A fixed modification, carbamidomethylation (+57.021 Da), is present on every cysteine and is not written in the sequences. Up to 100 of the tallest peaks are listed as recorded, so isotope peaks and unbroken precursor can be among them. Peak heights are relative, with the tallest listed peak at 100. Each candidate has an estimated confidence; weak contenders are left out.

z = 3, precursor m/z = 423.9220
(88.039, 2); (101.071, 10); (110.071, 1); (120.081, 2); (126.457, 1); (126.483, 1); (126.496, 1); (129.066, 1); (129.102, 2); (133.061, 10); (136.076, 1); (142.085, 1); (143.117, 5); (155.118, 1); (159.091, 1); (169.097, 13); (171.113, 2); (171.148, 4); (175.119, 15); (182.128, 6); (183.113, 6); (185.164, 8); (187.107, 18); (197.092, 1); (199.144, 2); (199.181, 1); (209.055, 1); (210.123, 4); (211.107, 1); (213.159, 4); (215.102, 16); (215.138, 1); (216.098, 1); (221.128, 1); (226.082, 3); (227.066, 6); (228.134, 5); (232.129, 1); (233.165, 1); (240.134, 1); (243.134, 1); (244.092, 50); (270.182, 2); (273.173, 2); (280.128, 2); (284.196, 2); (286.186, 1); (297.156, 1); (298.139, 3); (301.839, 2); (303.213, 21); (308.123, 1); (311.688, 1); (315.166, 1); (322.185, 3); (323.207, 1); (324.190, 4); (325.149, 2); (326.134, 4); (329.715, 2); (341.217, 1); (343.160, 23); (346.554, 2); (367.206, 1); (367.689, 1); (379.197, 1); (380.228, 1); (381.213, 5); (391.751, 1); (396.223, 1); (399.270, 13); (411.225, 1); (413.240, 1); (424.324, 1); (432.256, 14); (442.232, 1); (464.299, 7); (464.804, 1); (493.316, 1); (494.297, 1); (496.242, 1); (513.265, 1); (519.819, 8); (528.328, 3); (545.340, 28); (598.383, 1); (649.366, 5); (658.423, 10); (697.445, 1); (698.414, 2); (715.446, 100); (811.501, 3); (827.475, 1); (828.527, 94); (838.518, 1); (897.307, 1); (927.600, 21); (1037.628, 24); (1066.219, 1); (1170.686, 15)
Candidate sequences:
  VDQVLGLLEKR: very strong, 99%
Mods: none | Error: -0.8 ppm | Matched intensity: 77% | Backbone bonds with an ion: 10 of 10 | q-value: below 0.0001 | Protein: GPN-loop GTPase (SMACR_01093, A0A8S8ZJH5) | Position in protein: 100-110 | Protein's organism: Sordaria macrospora | Neutral mass: 1268.744 Da
Fragment ions:
  715.446 y6
  828.527 y7
  244.092 int(DQ)
  545.340 y4
  343.160 b3
  303.213 y2
  927.600 y8
  187.107 a2
  215.102 b2
  1170.686 y10
  175.119 y1
  432.256 y3
  101.071 imm. Q
  658.423 y5
  519.819 y9-NH3^2
  185.164 int(VL-CO)
  464.299 y8^2
  228.134 int(QV)
  143.117 int(LG-CO)
  326.134 b3-NH3
  213.159 int(VL)
  528.328 y9^2
  811.501 y7-NH3
  284.196 int(LGL)
  329.715 y5^2
  698.414 y6-NH3
  325.149 b3-H2O
  171.113 int(LG)
  273.173 y4^2
  270.182 int(VLG)
  88.039 imm. D
  315.166 a3
  341.217 int(QVL)
  442.232 b4
  464.804 y8^2 isotope
  243.134 int(LE)
  286.186 y2-NH3
  197.092 b2-H2O
  413.240 int(GLLE)
  215.138 int(LE-CO)
  216.098 int(DQ-CO)

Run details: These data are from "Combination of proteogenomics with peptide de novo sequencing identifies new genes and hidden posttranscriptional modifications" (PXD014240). The sample derives from Sordaria macrospora. Conditions of this sample: strain: R19027 (wild type); genotype: wild type; genome: PRJNA391581; material: mycelium; time: 7 days; medium: BMM liquid medium; method: trypsin digestion, pH 8. Cleavage enzyme: trypsin.